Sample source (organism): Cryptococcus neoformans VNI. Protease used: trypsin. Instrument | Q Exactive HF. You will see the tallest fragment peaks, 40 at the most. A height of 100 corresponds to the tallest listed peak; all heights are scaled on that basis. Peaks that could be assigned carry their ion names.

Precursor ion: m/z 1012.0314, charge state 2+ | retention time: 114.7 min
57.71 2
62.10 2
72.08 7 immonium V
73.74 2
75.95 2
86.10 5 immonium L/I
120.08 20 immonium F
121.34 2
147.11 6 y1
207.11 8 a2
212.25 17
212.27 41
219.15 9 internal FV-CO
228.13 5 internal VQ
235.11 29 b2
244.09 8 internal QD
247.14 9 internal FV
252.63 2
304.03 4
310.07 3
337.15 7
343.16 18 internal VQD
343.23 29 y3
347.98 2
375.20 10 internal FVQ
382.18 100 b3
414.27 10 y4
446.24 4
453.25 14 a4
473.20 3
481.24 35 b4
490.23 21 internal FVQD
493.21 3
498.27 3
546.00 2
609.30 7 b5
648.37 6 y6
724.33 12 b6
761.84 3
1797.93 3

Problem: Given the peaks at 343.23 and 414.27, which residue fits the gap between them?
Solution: Observed 71.04, residue mass 71.04, matched to alanine (A).

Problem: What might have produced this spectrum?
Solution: AYFVQDPSTPGVLSFAPVK (confident, 99%)

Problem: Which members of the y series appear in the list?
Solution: y1, y3, y4 and y6.

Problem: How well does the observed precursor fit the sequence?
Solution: The deviation from the calculated m/z of 1012.0304 is +1.0 ppm.